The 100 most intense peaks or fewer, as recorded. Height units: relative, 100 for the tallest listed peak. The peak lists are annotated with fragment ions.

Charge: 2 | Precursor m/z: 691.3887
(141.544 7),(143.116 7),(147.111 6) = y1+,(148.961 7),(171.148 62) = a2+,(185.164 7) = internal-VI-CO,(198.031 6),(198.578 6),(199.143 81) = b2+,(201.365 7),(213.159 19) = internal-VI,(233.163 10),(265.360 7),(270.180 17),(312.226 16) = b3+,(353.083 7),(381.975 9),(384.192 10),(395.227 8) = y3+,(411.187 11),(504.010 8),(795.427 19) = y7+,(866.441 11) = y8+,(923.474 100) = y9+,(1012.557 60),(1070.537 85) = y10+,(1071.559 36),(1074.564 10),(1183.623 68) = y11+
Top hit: VVIFGAASELFTK
Estimated confidence: 99%
Could also be: none close
Molecular formula: C66H104N14O18 | Precursor error: -1.8 ppm | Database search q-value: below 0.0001 | Measured neutral mass: 1380.763 Da

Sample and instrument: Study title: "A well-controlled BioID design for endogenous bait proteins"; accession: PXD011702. Species of origin: Homo sapiens. Experimental condition: strain: HCT116; material: cells; treatment: doxorubicin and biotin; dose: doxorubicin 1 µM; biotin 50 µM; time: 24 h; medium: McCoy's 5A with dialyzed FBS; extract: streptavidin enrichment of biotinylated proteins. Enzymatic digestion was performed using trypsin. Data were collected on Q Exactive. These are deconvoluted peaks, so an ion of higher charge, the precursor included, can appear at its 1+ m/z.